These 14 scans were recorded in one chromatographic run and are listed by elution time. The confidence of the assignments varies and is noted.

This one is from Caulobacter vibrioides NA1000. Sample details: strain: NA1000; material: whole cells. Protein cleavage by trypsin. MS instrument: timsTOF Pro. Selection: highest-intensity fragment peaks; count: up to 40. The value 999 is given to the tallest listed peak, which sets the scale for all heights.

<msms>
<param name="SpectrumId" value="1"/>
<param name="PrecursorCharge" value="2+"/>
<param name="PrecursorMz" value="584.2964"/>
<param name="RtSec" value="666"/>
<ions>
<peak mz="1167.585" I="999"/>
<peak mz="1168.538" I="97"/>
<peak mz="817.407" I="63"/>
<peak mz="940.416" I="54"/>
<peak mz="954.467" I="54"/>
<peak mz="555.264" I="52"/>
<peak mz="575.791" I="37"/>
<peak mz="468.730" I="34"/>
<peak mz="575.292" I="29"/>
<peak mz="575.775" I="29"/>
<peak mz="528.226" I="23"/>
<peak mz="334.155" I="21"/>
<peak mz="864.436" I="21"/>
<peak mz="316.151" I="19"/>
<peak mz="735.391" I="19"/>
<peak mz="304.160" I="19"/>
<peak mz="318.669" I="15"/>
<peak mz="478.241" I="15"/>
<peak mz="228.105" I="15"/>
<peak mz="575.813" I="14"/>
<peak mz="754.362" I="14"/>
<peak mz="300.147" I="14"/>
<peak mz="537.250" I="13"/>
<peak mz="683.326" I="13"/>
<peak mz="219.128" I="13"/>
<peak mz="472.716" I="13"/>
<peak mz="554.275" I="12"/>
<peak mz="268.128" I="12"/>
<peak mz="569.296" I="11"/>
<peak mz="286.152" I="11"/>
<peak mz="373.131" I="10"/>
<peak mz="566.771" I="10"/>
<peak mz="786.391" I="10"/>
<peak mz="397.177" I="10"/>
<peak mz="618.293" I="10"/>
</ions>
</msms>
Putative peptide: GRHPTSVEER
ID confidence: 0.99
Molecular formula: C47H78N18O17; Error: -0.8 ppm; Matched intensity: 72%; Source protein: Ferritin-like domain protein (CCNA_01806, A0A0H3CAC8); Protein positions: 286-295
Labelled peaks:
1167.585 → precursor+
817.407 → y7+
954.467 → y8+
575.791 → precursor-NH3++
468.730 → y8-H2O++
575.292 → precursor-H2O++
864.436 → b8+
735.391 → b7+
304.160 → y2+
318.669 → b6++
286.152 → y2-H2O+

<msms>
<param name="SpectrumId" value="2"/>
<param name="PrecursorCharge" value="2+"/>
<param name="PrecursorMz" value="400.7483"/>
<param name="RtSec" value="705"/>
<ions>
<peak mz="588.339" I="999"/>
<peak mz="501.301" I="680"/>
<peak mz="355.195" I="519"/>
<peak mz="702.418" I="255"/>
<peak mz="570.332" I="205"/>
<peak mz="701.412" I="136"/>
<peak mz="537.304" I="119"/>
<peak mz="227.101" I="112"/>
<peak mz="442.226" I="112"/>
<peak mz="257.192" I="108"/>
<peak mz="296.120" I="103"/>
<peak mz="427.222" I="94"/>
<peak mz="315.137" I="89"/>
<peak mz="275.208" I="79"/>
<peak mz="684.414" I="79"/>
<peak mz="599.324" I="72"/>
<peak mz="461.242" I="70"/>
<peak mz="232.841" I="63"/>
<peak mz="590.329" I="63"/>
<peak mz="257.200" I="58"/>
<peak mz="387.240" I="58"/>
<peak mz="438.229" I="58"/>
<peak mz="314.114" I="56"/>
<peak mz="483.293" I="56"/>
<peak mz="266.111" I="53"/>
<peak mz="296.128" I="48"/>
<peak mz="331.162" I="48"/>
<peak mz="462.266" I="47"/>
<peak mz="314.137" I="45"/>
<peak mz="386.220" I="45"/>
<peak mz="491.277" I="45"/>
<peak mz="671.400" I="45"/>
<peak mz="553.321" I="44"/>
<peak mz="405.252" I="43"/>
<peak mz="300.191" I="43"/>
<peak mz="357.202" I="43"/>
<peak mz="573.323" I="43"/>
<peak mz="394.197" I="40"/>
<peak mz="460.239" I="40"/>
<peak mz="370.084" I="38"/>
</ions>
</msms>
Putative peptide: VLSPEKK
ID confidence: 0.98
Molecular formula: C36H65N9O11; Error: +2.1 ppm; Matched intensity: 60%; Source protein: Quinolinate synthase (nadA, B8H2F3); Protein positions: 111-117
Labelled peaks:
588.339 → y5+
501.301 → y4+
355.195 → int(PEK)
570.332 → y5-H2O+
701.412 → y6+
227.101 → int(PE)
442.226 → int(SPEK)
275.208 → y2+
483.293 → y4-H2O+
314.137 → int(SPE)
300.191 → b3+

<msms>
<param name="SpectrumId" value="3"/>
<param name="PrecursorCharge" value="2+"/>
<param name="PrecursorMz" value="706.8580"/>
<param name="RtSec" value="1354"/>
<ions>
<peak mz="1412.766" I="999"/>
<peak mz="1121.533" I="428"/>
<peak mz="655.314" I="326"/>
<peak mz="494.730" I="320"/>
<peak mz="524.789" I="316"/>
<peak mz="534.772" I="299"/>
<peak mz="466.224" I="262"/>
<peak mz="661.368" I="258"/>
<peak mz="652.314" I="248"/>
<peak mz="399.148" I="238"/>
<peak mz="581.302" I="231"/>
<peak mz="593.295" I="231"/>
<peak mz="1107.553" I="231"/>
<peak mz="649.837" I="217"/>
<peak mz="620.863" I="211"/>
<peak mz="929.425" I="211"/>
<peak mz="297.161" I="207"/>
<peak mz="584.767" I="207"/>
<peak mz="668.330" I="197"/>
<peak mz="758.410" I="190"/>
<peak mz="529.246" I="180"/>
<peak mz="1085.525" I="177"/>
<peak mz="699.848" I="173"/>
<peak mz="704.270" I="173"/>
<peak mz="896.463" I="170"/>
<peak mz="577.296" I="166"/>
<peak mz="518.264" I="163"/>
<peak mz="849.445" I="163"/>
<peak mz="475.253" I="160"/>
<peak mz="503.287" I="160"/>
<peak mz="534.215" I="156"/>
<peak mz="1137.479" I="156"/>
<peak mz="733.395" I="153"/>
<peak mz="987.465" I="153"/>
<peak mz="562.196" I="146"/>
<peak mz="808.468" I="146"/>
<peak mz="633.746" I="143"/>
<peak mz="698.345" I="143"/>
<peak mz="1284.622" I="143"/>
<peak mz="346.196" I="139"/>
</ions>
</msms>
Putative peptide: KYAYEIQPDGTK
ID confidence: 0.90
Molecular formula: C64H97N15O21; Error: +2.2 ppm; Matched intensity: 11%; Source protein: Replicative DNA helicase (CCNA_01737, A0A0H3C7A8); Protein positions: 248-259
Labelled peaks:
655.314 → b5+
758.410 → y7+
896.463 → b7+
698.345 → precursor-NH3++
1284.622 → y11+

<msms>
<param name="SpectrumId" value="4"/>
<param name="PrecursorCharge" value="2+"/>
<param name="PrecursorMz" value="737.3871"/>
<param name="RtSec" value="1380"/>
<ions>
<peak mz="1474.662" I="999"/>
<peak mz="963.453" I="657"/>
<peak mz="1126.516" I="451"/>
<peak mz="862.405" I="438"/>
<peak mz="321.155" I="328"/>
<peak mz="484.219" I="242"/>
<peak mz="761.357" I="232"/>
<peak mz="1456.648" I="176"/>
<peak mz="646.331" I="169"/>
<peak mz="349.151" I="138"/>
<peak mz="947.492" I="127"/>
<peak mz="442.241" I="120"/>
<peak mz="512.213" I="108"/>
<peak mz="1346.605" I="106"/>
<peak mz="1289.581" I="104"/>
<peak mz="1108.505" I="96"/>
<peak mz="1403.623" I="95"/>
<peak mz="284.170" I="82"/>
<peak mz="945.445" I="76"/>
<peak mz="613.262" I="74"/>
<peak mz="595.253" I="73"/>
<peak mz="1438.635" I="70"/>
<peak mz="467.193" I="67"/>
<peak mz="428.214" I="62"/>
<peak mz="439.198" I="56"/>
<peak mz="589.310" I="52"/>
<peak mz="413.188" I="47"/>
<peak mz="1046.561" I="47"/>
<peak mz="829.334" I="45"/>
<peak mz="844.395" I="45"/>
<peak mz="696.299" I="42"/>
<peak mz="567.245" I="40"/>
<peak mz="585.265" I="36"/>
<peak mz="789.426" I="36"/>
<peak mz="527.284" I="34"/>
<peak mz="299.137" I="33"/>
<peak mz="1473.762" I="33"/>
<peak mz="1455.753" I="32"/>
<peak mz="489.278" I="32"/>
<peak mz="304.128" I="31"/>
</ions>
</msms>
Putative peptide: LANEVGTSNVAATAR
ID confidence: 0.90
Molecular formula: C60H104N20O23; Error: +0.9 ppm; Matched intensity: 6%; Source protein: Multimodular transpeptidase-transglycosylase PbpX (pbpX, A0A0H3C6C5); Protein positions: 427-441
Labelled peaks:
947.492 → y10+
428.214 → b4+
1046.561 → y11+
789.426 → y8+
527.284 → b5+
1473.762 → precursor+
489.278 → y5+

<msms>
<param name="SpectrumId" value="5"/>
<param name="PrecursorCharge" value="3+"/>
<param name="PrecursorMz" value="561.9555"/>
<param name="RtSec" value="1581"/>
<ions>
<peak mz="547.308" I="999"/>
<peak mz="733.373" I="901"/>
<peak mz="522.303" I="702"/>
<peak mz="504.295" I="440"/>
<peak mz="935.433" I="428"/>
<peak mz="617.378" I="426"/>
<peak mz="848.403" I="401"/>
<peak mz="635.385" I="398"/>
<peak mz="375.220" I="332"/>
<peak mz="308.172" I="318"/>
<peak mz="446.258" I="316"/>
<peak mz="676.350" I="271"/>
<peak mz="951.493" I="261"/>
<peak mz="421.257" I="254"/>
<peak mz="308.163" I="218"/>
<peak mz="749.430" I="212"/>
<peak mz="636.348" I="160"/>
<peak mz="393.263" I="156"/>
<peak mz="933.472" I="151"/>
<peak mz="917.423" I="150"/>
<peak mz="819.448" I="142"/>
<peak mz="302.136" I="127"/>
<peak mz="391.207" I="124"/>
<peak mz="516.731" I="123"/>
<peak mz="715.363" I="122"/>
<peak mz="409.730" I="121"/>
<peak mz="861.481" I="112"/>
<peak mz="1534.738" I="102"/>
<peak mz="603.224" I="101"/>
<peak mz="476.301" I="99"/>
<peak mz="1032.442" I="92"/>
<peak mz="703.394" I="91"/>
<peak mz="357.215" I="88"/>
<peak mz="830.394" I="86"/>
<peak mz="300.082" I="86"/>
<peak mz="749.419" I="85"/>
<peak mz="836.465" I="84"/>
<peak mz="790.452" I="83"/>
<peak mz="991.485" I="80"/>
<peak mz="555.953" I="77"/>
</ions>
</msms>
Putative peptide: IGHLTINSDGETAEVK
ID confidence: 0.99
Molecular formula: C71H118N20O27; Error: -1.7 ppm; Matched intensity: 87%; Source protein: Exported protein (CCNA_01521, A0A0H3C6U0); Protein positions: 147-162
Labelled peaks:
547.308 → y5+
733.373 → y7+
522.303 → b5+
504.295 → b5-H2O+
935.433 → y9+
617.378 → b6-H2O+
848.403 → y8+
635.385 → b6+
375.220 → y3+
308.172 → b3+
446.258 → y4+
676.350 → y6+
951.493 → b9+
421.257 → b4+
749.430 → b7+
393.263 → a4+
933.472 → b9-H2O+
917.423 → y9-H2O+
819.448 → b8-NH3+
302.136 → int(ETA)
516.731 → y10-NH3++
715.363 → y7-H2O+
409.730 → b8-H2O++
1032.442 → y10-NH3+
357.215 → y3-H2O+
830.394 → y8-H2O+
836.465 → b8+
991.485 → b10-NH3+
555.953 → precursor-H2O+++

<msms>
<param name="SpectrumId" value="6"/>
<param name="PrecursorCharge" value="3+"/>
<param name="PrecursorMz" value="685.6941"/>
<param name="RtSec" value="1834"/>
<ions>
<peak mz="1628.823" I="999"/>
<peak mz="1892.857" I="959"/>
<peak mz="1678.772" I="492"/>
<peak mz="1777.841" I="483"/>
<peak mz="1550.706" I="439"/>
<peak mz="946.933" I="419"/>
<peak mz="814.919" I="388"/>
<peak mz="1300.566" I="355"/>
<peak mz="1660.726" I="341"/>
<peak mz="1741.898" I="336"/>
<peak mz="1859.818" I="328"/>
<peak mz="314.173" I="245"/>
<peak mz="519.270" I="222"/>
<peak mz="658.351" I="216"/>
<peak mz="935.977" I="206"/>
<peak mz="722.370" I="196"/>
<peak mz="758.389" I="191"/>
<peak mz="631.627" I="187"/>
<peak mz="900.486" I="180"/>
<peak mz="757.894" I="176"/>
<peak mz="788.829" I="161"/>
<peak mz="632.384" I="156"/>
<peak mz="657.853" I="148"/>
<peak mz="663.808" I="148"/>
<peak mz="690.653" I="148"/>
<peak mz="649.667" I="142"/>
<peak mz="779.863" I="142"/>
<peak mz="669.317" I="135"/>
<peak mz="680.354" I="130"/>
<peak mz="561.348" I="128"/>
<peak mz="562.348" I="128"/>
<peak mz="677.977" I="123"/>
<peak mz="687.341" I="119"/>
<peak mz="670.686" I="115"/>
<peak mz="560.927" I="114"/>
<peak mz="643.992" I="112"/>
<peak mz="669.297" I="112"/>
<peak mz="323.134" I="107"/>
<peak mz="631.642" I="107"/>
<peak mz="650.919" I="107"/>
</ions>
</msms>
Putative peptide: IAEINAETC(+57.02)PAARPLVSSR
ID confidence: 0.90
Molecular formula: C86H147N27O29S; Error: +1.3 ppm; Matched intensity: 31%; Source protein: 3-methylmercaptopropionyl-CoA ligase (CCNA_00970, A0A0H3C895); Protein positions: 900-918
Labelled peaks:
1628.823 → y15+
814.919 → y15++
1741.898 → y16+
314.173 → b3+
658.351 → y12++ isotope
935.977 → y17++
722.370 → y13++
758.389 → y14++ isotope
757.894 → y14++
657.853 → y12++

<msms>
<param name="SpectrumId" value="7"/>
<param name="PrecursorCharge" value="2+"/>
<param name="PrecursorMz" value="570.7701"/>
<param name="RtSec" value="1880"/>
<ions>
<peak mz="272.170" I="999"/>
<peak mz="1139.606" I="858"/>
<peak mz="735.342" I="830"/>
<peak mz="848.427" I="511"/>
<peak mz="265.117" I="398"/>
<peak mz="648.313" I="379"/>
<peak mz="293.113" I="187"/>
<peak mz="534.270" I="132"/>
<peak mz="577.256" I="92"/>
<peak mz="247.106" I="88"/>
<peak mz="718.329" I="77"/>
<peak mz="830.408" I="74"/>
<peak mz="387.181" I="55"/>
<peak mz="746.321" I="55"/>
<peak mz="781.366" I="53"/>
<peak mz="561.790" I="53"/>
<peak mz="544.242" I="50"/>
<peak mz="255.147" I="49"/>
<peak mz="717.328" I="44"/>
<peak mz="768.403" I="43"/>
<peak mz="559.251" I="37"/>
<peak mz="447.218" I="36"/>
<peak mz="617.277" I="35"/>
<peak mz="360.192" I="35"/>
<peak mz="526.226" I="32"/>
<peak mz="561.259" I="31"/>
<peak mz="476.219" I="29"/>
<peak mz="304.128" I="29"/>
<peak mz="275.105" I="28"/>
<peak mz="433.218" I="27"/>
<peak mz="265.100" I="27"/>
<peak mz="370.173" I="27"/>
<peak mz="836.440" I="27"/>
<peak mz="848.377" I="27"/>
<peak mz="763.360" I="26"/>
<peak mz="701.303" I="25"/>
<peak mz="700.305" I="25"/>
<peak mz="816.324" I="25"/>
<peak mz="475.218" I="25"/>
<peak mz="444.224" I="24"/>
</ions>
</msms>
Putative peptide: EYLSNFDPR
ID confidence: 0.99
Molecular formula: C51H73N13O17; Error: +0.8 ppm; Matched intensity: 66%; Source protein: SCO1/SenC family protein (CCNA_03618, A0A0H3CC20); Protein positions: 111-119
Labelled peaks:
272.170 → y2+
735.342 → y6+
848.427 → y7+
265.117 → a2+
648.313 → y5+
293.113 → b2+
534.270 → y4+
830.408 → y7-H2O+
255.147 → y2-NH3+
717.328 → y6-H2O+
275.105 → b2-H2O+
370.173 → y3-NH3+
475.218 → b4-H2O+

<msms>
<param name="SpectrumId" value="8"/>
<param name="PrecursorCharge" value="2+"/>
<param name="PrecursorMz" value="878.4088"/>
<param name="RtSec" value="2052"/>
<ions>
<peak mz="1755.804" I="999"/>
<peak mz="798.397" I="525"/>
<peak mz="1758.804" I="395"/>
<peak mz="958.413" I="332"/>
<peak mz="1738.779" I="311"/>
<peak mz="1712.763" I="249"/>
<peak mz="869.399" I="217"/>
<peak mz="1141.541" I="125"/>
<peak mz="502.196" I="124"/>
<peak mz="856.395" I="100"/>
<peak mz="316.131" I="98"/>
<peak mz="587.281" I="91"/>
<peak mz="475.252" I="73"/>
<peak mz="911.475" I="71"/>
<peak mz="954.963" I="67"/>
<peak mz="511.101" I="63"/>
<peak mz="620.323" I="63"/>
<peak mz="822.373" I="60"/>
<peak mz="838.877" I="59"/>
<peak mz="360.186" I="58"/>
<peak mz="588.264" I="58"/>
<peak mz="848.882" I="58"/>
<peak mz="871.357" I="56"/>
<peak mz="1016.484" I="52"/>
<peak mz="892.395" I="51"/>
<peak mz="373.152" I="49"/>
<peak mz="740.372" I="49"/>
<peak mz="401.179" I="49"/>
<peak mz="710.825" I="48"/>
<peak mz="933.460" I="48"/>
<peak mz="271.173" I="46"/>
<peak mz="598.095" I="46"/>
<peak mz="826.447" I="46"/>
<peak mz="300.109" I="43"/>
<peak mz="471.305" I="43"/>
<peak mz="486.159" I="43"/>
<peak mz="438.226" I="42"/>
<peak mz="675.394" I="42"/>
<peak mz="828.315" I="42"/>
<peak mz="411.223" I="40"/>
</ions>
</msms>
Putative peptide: WEGELDDIPPEGEAAK
ID confidence: 0.45
Close rivals: WEGELDDLPPEGEAAK (prob. 0.45)
Labelled peaks (best match):
1755.804 → precursor+
798.397 → y8+
958.413 → b8+
869.399 → precursor-H2O++
1141.541 → y11+
502.196 → b4+
316.131 → b2+
475.252 → y5+
911.475 → y9+
373.152 → b3+

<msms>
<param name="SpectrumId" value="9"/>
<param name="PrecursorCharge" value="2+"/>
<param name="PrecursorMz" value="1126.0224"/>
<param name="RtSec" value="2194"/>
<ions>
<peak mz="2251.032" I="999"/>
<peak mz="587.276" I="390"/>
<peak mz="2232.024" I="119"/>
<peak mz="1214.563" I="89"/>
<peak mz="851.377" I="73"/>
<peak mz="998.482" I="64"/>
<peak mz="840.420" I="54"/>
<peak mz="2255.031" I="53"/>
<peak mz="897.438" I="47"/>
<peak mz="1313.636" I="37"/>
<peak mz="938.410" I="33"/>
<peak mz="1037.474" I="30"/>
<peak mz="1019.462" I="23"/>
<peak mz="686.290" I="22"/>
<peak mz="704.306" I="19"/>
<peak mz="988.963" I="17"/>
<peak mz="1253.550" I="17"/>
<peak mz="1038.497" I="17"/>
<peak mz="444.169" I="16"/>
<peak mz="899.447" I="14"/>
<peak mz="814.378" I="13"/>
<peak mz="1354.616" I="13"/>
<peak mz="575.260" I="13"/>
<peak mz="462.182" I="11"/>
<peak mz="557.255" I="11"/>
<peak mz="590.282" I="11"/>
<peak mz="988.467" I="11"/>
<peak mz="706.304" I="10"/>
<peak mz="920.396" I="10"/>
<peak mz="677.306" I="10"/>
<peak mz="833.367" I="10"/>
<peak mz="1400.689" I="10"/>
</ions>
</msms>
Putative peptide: TSSGELEFSVTDTGPGVPEADR
ID confidence: 0.99
Molecular formula: C94H147N25O39; Error: +0.6 ppm; Matched intensity: 89%; Source protein: histidine kinase (CCNA_02842, A0A0H3CAU7); Protein positions: 384-405
Labelled peaks:
2251.032 → precursor+
587.276 → y5+
1214.563 → y12+
851.377 → b8+
998.482 → y10+
840.420 → y8+
897.438 → y9+
1313.636 → y13+
938.410 → b9+
1037.474 → b10+
1019.462 → b10-H2O+
686.290 → b7-H2O+
704.306 → b7+
988.963 → y19++ isotope
1253.550 → b12+
444.169 → b5-H2O+
1354.616 → b13+
575.260 → b6+
462.182 → b5+
557.255 → y11++
988.467 → y19++
920.396 → b9-H2O+
833.367 → b8-H2O+

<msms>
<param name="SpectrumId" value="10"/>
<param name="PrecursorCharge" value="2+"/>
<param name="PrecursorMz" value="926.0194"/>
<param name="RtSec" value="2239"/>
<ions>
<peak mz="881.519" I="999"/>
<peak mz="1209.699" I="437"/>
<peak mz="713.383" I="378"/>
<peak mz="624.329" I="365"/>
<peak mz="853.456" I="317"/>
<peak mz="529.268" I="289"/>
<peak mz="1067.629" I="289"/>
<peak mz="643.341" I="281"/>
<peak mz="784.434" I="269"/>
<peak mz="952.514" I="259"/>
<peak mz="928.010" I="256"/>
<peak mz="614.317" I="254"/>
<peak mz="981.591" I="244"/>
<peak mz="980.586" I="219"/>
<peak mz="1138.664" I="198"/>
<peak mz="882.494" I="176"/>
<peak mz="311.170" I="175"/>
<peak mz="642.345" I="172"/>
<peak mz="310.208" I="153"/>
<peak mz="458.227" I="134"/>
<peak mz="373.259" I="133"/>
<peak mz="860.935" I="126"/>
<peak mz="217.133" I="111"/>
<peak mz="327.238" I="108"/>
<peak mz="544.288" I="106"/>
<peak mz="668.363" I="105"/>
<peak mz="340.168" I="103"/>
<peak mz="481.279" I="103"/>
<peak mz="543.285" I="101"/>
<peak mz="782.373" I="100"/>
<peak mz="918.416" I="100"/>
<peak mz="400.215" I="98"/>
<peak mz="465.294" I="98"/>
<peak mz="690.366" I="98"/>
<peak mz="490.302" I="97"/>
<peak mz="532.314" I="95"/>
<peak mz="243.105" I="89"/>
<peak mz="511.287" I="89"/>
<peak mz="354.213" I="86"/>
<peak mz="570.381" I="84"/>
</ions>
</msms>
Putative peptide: AVASAELAASVPTNPVVVR
ID confidence: 0.90
Molecular formula: C81H139N23O26; Error: -1.0 ppm; Matched intensity: 61%; Source protein: Rrf2 family protein (CCNA_00131, A0A0H3C5A0); Protein positions: 28-46
Labelled peaks:
881.519 → y8+
1209.699 → y12+
713.383 → b8+
624.329 → b7-H2O+
853.456 → b10-H2O+
529.268 → b6+
1067.629 → y10+
784.434 → b9+
952.514 → b11-H2O+
981.591 → y9+ isotope
980.586 → y9+
1138.664 → y11+
311.170 → b4-H2O+
642.345 → b7+
373.259 → y3+
400.215 → b5+

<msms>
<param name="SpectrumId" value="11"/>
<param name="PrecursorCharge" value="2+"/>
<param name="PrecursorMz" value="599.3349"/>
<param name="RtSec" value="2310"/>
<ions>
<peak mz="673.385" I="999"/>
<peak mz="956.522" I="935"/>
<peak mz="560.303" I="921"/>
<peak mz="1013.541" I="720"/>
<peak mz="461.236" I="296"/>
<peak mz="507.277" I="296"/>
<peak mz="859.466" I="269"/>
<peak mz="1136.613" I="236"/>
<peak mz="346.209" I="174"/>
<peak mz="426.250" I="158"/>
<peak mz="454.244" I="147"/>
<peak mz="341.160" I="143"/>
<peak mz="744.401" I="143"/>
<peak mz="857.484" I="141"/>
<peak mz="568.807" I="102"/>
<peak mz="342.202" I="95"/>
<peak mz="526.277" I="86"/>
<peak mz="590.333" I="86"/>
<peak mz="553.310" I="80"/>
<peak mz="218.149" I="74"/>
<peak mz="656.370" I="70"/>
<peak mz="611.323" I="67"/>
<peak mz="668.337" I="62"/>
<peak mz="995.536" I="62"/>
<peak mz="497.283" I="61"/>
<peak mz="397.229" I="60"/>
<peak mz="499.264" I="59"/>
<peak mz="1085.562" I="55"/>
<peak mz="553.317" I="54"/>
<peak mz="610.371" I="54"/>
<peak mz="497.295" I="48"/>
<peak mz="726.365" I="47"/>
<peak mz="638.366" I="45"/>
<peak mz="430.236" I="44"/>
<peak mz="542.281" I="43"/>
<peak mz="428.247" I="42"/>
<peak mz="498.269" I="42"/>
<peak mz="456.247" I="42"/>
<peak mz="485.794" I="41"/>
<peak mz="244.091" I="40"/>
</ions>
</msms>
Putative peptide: ALGPWLVDGAAK
ID confidence: 0.99
Molecular formula: C56H88N14O15; Error: -0.1 ppm; Matched intensity: 77%; Source protein: FtsZ-localized protein C (fzlC, A0A0H3C3S1); Protein positions: 417-428
Labelled peaks:
673.385 → y7+
956.522 → y9+
560.303 → y6+
1013.541 → y10+
461.236 → y5+
507.277 → y10++
859.466 → y8+
346.209 → y4+
454.244 → int(LGPW)
341.160 → int(GPW)
590.333 → precursor-H2O++
218.149 → y2+
611.323 → int(PWLVD)
668.337 → int(PWLVDG)
995.536 → y10-H2O+
610.371 → a6+
638.366 → b6+
430.236 → y8++
498.269 → y10-H2O++
244.091 → int(DGA)

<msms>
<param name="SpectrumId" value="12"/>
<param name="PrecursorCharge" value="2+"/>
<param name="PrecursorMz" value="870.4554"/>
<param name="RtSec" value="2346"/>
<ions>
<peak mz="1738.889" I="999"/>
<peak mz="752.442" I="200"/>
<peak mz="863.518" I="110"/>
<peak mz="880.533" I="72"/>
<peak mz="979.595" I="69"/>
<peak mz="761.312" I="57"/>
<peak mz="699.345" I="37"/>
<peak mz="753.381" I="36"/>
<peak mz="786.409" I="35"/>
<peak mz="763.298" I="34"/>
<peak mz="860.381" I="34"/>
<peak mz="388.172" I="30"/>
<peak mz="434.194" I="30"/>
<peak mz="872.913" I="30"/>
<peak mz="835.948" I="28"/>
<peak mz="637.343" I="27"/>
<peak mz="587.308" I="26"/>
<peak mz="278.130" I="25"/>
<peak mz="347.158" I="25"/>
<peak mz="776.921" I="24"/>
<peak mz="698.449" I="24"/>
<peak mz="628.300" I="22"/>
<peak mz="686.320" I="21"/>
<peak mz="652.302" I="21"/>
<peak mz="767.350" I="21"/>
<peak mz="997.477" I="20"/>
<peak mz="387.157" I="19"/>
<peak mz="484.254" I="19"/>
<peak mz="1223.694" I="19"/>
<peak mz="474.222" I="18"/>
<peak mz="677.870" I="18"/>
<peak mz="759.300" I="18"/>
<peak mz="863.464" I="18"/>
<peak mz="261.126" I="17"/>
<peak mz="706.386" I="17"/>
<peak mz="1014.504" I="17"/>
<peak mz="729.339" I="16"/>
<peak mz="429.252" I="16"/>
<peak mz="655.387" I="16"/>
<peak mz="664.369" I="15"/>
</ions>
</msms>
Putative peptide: AWEMGWVKPLAAGPAR
ID confidence: 0.90
Molecular formula: C81H122N22O19S; Error: -0.9 ppm; Matched intensity: 26%; Source protein: Glutamate synthase (NADPH) small chain GltD (gltD, A0A0H3CCY2); Protein positions: 131-146
Labelled peaks:
752.442 → y8+
863.518 → y9-NH3+
880.533 → y9+
979.595 → y10+
761.312 → b6+
699.345 → b13++
860.381 → b7+
655.387 → y7+

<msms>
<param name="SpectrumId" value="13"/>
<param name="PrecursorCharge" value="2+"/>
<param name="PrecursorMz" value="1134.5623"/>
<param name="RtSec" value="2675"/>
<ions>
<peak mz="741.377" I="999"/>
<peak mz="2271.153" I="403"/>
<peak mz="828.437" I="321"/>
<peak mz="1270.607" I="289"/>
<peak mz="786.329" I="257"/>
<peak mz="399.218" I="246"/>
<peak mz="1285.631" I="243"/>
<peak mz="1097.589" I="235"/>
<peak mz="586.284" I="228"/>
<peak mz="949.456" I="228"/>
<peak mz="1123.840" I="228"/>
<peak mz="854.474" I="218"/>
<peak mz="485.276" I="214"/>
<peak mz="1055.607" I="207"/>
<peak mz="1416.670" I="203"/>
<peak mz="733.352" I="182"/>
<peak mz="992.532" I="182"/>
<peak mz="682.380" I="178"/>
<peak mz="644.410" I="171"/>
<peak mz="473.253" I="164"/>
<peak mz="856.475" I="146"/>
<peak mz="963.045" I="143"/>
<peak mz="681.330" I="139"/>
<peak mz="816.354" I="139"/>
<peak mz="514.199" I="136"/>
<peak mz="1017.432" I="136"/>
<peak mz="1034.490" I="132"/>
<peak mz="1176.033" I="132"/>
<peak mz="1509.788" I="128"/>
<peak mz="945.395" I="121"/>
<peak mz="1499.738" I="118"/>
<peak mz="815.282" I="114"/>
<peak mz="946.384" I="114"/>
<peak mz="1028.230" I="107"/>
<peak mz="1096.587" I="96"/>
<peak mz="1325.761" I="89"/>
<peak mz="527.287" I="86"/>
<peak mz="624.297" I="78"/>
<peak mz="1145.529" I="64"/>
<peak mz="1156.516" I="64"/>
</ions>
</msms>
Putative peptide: LAWGDESGEAGVLEIPDLSGPR
ID confidence: 0.90
Molecular formula: C99H154N26O35; Error: +1.3 ppm; Matched intensity: 28%; Source protein: Vegetatible incompatibility protein HET-E-1 (CCNA_00326, A0A0H3C517); Protein positions: 318-339
Labelled peaks:
741.377 → y7+
1285.631 → b13+
949.456 → y19++
854.474 → y8+
816.354 → b8+
1509.788 → y15+
945.395 → b9+
1096.587 → y10+

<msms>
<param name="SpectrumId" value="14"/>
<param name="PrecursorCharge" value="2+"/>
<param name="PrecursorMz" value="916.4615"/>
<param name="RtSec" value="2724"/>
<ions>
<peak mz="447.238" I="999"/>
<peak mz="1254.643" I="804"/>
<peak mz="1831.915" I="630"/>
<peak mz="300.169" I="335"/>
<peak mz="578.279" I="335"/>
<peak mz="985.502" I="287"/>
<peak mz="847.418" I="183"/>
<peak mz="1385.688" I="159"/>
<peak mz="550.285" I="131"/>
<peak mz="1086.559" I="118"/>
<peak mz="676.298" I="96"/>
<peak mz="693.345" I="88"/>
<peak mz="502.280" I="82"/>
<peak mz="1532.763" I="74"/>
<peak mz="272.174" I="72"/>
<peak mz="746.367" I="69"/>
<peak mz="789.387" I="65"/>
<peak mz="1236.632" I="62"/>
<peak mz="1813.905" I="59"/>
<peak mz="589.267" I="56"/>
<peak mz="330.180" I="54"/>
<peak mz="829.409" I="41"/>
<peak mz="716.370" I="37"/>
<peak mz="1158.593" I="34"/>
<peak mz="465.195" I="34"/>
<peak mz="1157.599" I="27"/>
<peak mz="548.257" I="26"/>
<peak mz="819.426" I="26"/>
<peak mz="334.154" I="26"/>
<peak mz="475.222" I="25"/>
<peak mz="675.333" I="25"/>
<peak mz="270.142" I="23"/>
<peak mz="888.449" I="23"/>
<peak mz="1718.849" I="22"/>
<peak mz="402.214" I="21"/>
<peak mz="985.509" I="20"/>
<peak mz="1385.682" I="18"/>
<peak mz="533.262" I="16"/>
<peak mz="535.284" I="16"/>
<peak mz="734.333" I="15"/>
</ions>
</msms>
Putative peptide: LWFMPATPVLSNGGADR
ID confidence: 0.99
Molecular formula: C83H126N22O23S; Error: -0.1 ppm; Matched intensity: 85%; Source protein: Ribonucleoside-diphosphate reductase (CCNA_03607, A0A0H3CC10); Protein positions: 93-109
Labelled peaks:
447.238 → b3+
1254.643 → y13+
1831.915 → precursor+
300.169 → b2+
578.279 → b4+
847.418 → b7+
550.285 → a4+
1086.559 → y11+
676.298 → y7+
693.345 → y14++
1532.763 → y15+
272.174 → a2+
746.367 → b6+
789.387 → y8+
1236.632 → y13-H2O+
589.267 → y6+
829.409 → b7-H2O+
1158.593 → y12+ isotope
465.195 → int(WFM)
1157.599 → y12+
819.426 → a7+
334.154 → int(WF)
475.222 → y5+
675.333 → b5+
888.449 → y9+
1718.849 → y16+
985.509 → y10+
1385.682 → y14+